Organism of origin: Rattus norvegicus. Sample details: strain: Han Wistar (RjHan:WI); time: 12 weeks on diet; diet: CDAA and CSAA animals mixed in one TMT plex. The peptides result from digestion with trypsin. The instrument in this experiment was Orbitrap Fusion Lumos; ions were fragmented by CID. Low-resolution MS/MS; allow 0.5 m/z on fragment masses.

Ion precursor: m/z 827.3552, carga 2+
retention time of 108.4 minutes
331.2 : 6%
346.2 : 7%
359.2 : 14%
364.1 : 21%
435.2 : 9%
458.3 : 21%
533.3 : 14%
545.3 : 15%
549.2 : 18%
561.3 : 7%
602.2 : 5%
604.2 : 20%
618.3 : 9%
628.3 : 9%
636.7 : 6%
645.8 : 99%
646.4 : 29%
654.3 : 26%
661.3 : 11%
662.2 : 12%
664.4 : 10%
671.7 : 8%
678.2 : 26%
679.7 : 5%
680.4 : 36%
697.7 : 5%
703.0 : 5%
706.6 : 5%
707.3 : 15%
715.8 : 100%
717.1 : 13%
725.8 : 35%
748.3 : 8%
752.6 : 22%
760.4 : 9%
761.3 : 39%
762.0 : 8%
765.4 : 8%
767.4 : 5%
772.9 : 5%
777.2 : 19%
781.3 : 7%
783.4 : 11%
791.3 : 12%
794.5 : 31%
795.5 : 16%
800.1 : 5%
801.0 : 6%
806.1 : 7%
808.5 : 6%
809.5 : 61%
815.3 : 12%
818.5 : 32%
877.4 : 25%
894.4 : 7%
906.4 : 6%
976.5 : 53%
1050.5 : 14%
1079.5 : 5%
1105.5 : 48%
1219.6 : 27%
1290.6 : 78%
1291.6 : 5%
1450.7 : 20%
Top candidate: [+229.1629]-DC[+57.0215]VGSEVENAC[+57.0215]AN
Posterior probability: 0.99
PTMs: a TMT 6/10/11-plex tag on the N-terminus, carbamidomethylation on C2 and carbamidomethylation on C11
Elemental formula: C61[13C]4H105N18[15N]O27S2
Theoretical neutral mass: 1652.6973 Da
Share of listed intensity explained: 36%
Cleavages seen: 9 of 12
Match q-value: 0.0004
Measured neutral mass: 1652.696 Da
Cleavage: one end was not made by the enzyme
Stretches of unproven order: D1-V3, A12-N13
Peak annotations:
1290.6 b10
976.5 b7
1105.5 b8
818.5 p-H2O(2+)
1219.6 b9
678.2 y6
877.4 b6
364.1 y3
1450.7 b11
604.2 b3
777.2 y7
549.2 y5
1050.5 y10
661.3 b4
435.2 y4
748.3 b5
346.2 y3-H2O
906.4 y8